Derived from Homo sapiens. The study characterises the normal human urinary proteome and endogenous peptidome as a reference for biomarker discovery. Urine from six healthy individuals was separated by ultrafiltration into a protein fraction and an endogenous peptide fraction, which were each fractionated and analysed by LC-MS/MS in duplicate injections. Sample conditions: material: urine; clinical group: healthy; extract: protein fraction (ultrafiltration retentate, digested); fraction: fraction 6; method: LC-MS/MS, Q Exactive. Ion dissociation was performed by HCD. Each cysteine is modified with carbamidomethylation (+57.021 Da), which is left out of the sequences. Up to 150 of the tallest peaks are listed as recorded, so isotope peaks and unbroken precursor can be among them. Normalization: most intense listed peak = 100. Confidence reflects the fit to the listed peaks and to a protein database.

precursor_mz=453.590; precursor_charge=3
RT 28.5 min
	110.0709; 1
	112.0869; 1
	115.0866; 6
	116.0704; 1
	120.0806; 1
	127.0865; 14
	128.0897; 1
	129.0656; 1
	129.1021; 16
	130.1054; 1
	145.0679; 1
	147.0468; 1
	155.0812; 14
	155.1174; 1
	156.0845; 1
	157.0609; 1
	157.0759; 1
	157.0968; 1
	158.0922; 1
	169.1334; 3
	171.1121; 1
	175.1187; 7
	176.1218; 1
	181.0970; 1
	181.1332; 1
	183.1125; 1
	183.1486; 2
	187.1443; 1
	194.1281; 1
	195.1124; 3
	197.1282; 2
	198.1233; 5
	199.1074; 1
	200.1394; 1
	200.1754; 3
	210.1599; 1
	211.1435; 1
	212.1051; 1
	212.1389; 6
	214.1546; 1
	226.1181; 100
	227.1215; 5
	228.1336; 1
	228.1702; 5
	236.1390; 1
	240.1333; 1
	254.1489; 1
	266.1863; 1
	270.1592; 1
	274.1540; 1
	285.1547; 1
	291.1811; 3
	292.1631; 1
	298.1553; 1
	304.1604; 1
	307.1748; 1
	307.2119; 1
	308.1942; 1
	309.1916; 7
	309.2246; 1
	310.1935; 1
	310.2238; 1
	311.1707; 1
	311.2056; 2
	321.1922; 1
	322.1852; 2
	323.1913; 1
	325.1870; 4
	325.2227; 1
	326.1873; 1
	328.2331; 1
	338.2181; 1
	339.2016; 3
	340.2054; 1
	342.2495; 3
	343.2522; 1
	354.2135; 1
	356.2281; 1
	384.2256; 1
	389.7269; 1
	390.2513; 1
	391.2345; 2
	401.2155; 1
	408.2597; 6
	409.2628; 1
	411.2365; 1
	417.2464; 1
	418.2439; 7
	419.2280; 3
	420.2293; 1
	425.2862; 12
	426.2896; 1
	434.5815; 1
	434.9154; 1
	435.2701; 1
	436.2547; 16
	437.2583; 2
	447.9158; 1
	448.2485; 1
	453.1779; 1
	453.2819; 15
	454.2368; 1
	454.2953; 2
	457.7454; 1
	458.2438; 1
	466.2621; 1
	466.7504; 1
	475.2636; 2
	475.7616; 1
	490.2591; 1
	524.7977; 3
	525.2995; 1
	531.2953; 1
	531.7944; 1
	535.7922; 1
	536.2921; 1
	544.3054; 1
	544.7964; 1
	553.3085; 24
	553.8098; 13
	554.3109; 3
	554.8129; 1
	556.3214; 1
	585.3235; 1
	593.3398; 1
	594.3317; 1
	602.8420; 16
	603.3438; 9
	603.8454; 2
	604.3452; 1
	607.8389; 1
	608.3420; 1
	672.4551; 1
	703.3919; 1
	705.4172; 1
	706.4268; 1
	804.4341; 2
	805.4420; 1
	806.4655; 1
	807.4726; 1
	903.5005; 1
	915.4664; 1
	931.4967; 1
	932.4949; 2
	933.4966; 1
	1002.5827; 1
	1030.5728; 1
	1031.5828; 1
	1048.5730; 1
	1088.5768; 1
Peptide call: GPVGVQTFRLER, fairly confident, 90%
Modifications: none; Molecular formula: C60H99N19O17; Share of listed intensity explained: 31%; Backbone bonds with an ion: 9 of 11; Precursor neutral mass: 1357.748 Da; Residues the ladder does not order: T7-R9
Peak identities:
112.0869	immonium R-17
120.0806	immonium F
127.0865	a2
128.0897	a2 13C
155.0812	b2
156.0845	b2 13C
158.0922	y1-17
175.1187	y1
176.1218	y1 13C
236.1390	b3-18
254.1489	b3
285.1547	GVQ internal
304.1604	y2
311.1707	b4
384.2256	VGVQ internal
411.2365	y6(2+)
417.2464	y3
434.5815	y11(3+)
434.9154	y11(3+) 13C
447.9158	precursor-17(3+)
448.2485	precursor-17(3+) 13C
466.2621	y7-18(2+)
466.7504	y7-17(2+)
475.2636	y7(2+)
475.7616	y7(2+) 13C
524.7977	y8(2+)
525.2995	y8(2+) 13C
544.3054	y9-18(2+)
544.7964	y9-17(2+)
553.3085	y9(2+)
553.8098	y9(2+) 13C
554.3109	y9(2+) 13C2
554.8129	y9(2+) 13C3
556.3214	y4-17
594.3317	y10-17(2+)
602.8420	y10(2+)
603.3438	y10(2+) 13C
603.8454	y10(2+) 13C2
604.3452	y10(2+) 13C3
703.3919	y5-17
804.4341	y6-17
805.4420	y6-17 13C
932.4949	y7-17
933.4966	y7-17 13C
1030.5728	y8-18
1031.5828	y8-18 13C
1088.5768	y9-17